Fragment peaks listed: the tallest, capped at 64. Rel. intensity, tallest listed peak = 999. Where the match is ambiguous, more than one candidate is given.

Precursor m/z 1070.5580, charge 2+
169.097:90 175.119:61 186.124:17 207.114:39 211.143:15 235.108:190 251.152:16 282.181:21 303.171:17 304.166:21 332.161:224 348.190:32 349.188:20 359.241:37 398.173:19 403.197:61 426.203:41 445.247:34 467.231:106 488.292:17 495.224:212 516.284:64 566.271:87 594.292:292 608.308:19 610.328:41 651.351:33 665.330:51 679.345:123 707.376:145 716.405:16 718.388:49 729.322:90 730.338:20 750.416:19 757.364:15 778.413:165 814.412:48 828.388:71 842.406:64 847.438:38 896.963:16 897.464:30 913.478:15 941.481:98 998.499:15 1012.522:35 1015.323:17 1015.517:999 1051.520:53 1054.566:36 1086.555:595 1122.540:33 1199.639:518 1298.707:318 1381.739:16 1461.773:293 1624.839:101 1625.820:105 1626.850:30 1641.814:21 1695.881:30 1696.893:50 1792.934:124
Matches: {"YALPAYYVIAPAEASSNLAR": "high, 99%"}
Elemental formula: C99H150N24O29; Calculated mass: 2139.1001 Da; Intensity explained: 81%; Cleavages seen: 13 of 19; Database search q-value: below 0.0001; From protein: Glutamyl-tRNA(Gln) amidotransferase subunit A (gatA, A1AZJ4); Residues: 306-325
Fragment annotation:
169.097 90 int. PA
175.119 61 y_1
186.124 17 ?
207.114 39 a_2
211.143 15 int. LP
235.108 190 b_2
251.152 16 ?
282.181 21 int. ALP
303.171 17 ?
304.166 21 ?
332.161 224 int. PAY
348.190 32 b_3
349.188 20 ?
359.241 37 y_3
398.173 19 int. AYY
403.197 61 ?
426.203 41 int. YYV
445.247 34 b_4
467.231 106 ?
488.292 17 ?
495.224 212 int. PAYY
516.284 64 b_5
566.271 87 ?
594.292 292 int. PAYYV
608.308 19 ?
610.328 41 ?
651.351 33 a_6
665.330 51 ?
679.345 123 b_6
707.376 145 int. PAYYVI
716.405 16 ?
718.388 49 y_7
729.322 90 ?
730.338 20 ?
750.416 19 ?
757.364 15 ?
778.413 165 ?
814.412 48 a_7
828.388 71 ?
842.406 64 b_7
847.438 38 y_8
896.963 16 y_17++
897.464 30 y_17++ M+1
913.478 15 a_8
941.481 98 b_8
998.499 15 y_10-NH3
1012.522 35 ?
1015.323 17 ?
1015.517 999 y_10
1051.520 53 ?
1054.566 36 b_9
1086.555 595 y_11
1122.540 33 ?
1199.639 518 y_12
1298.707 318 y_13
1381.739 16 ?
1461.773 293 y_14
1624.839 101 y_15
1625.820 105 ?
1626.850 30 ?
1641.814 21 ?
1695.881 30 y_16
1696.893 50 y_16 M+1
1792.934 124 y_17

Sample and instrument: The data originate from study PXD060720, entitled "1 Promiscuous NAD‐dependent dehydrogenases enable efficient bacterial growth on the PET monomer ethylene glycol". organism=Paracoccus denitrificans SD1. The sample: material: cells. Protease: trypsin. Instrument: Orbitrap Exploris 480 (fragmentation by HCD).